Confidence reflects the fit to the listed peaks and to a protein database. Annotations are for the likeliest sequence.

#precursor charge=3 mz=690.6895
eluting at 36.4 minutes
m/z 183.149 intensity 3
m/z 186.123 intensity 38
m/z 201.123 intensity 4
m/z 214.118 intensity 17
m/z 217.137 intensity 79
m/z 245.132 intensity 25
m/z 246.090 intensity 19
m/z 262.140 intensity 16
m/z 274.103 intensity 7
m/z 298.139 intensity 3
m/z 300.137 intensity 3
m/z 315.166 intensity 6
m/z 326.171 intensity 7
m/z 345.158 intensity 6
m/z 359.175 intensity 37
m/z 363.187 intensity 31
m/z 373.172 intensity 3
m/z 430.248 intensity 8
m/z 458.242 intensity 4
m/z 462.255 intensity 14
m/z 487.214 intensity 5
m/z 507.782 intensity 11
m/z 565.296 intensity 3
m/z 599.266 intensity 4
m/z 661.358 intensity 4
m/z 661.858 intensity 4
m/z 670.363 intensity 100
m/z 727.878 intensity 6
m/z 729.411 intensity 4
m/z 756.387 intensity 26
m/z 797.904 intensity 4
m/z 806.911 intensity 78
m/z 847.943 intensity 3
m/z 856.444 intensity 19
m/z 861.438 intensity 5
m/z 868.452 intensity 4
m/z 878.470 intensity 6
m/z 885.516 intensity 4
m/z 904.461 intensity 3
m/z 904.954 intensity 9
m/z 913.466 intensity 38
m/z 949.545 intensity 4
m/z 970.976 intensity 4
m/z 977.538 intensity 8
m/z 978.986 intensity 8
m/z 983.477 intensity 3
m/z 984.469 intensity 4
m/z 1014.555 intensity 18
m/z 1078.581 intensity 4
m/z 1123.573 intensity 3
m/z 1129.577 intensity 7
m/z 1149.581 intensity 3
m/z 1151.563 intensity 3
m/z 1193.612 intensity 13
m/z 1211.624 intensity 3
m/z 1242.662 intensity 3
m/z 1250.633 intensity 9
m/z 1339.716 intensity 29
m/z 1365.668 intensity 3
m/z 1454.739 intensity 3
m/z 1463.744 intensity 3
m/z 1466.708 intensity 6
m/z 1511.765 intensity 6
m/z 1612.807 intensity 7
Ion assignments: 262.140 [y2 +DK]; 363.187 [y3 +T]; 462.255 [y4 +V]; 729.411 [y7 +GPI]; 885.516 [y8 +R]; 1014.555 [y9 +E]; 507.782 [y9^2]; 1129.577 [y10 +D]; 565.296 [y10^2]; 1242.662 [y11 +I]; 1339.716 [y12 +P]; 670.363 [y12^2]; 1454.739 [y13 +D]; 727.878 [y13^2]; 1511.765 [y14 +G]; 756.387 [y14^2]; 1612.807 [y15 +T]; 806.911 [y15^2]; 856.444 [y16^2 +V]; 913.466 [y17^2 +N]; 978.986 [y18^2 +M]; 245.132 [b2 +IM]; 359.175 [b3 +N]; 458.242 [b4 +V]; 904.954 [b17^2]; 661.358 [y12-H2O^2]; 797.904 [y15-H2O^2]; 904.461 [y17-H2O^2]; 217.137 [a2]; 430.248 [a4]; 186.123 [internal-NV-CO]; 201.123 [internal-VT]; 214.118 [internal-NV]; 246.090 [internal-MN]; 274.103 [internal-TGD]; 315.166 [internal-NVT]; 326.171 [internal-DPI]; 345.158 [internal-MNV]; 373.172 [internal-VTGD]; 661.858 [y12-H2O^2 isotope]
Sequence: IMNVTGDPIDERGPIVTDK
Assignment confidence: confident
Next best: n/a
Chemical formula: C88H148N24O31S
Monoisotopic mass: 2069.0463 Da
Share of listed intensity explained: 87%
Cleavages seen: 15 of 18
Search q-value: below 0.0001
Protein: ATP synthase subunit beta (CTHT_0006240, G0RYC9)
Neutral mass: 2069.047 Da
Stretches of unproven order: G13-I15, D18-K19

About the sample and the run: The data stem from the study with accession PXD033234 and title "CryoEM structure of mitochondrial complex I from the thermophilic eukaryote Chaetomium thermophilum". Sample source (organism): Thermochaetoides thermophila. The sample: material: purified mitochondrial complex I. Proteins were cut into peptides with trypsin. Instrument: Orbitrap Fusion Lumos; fragmentation: HCD.